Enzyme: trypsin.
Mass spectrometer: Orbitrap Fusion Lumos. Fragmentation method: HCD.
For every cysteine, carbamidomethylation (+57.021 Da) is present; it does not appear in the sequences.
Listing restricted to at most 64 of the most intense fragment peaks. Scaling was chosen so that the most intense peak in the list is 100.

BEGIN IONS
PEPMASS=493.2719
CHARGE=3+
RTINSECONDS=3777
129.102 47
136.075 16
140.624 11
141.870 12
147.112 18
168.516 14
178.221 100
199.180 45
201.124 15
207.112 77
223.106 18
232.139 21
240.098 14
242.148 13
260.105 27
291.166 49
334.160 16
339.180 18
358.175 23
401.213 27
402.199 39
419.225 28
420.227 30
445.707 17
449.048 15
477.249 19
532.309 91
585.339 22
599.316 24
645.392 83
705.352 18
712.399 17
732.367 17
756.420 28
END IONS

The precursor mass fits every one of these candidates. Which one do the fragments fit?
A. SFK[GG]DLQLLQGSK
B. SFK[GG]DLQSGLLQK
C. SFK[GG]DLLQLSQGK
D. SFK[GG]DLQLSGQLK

Selected: A, SFK[GG]DLQLLQGSK. b and y ion matches: 7 for A, 4 for B, 5 for C and 5 for D.

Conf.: 0.99
Fragment assignments: y1 (147.112) | y3 (291.166) | y4 (419.225) | y5 (532.309) | y6 (645.392) | b3 (477.249) | b5 (705.352) | y1-H2O (129.102) | y4-H2O (401.213) | y4-NH3 (402.199) | y7-NH3 (756.420) | a2 (207.112) | LQ internal (242.148) | K[GG]D internal (358.175) | K[GG]DLQ internal (599.316)